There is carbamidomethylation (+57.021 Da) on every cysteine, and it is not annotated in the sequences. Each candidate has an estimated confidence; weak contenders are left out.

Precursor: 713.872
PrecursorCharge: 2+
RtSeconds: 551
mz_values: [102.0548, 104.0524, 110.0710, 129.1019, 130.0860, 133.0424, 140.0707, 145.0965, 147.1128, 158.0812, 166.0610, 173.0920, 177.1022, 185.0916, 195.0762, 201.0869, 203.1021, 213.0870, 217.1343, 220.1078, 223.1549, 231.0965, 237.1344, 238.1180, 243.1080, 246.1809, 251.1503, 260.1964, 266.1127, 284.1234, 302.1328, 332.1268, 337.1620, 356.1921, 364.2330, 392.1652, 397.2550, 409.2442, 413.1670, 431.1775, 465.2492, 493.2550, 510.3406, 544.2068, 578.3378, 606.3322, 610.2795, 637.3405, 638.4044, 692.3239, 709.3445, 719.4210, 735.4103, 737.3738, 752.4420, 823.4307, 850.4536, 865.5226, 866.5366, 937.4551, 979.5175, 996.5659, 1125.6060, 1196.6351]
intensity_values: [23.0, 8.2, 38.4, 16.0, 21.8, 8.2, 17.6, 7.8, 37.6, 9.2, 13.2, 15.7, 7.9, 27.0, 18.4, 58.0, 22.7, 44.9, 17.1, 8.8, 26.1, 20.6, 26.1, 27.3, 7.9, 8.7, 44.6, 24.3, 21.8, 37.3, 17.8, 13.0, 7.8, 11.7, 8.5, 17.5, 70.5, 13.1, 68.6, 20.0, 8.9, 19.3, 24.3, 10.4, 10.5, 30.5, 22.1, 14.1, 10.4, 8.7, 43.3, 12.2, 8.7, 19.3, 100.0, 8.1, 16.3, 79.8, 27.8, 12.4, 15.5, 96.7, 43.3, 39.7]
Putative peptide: ETAEMLNQLHIK, probability 0.99
Chemical formula: C61H103N17O20S
Matched intensity: 68%
Backbone bonds with an ion: 10 of 11
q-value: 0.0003
Order not shown by the fragments: E1-T2
Explained peaks:
* 102.0548 = a1
* 104.0524 = imm(M)
* 110.0710 = imm(H)
* 129.1019 = y1-H2O
* 130.0860 = y1-NH3
* 145.0965 = internal TA-CO
* 147.1128 = y1
* 173.0920 = internal TA
* 201.0869 = internal AE
* 203.1021 = a2
* 213.0870 = b2-H2O
* 223.1549 = internal LH-CO
* 231.0965 = b2
* 243.1080 = internal NQ
* 251.1503 = internal LH
* 260.1964 = y2
* 284.1234 = b3-H2O
* 302.1328 = b3
* 332.1268 = internal AEM
* 356.1921 = internal LNQ
* 364.2330 = internal LHI
* 397.2550 = y3
* 413.1670 = b4-H2O
* 431.1775 = b4
* 510.3406 = y4
* 544.2068 = b5-H2O
* 638.4044 = y5
* 735.4103 = y6-NH3
* 752.4420 = y6
* 865.5226 = y7
* 996.5659 = y8
* 1125.6060 = y9
* 1196.6351 = y10

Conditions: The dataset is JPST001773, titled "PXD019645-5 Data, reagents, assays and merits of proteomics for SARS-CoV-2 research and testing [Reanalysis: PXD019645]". Protease used: trypsin. MS used: Orbitrap Fusion Lumos.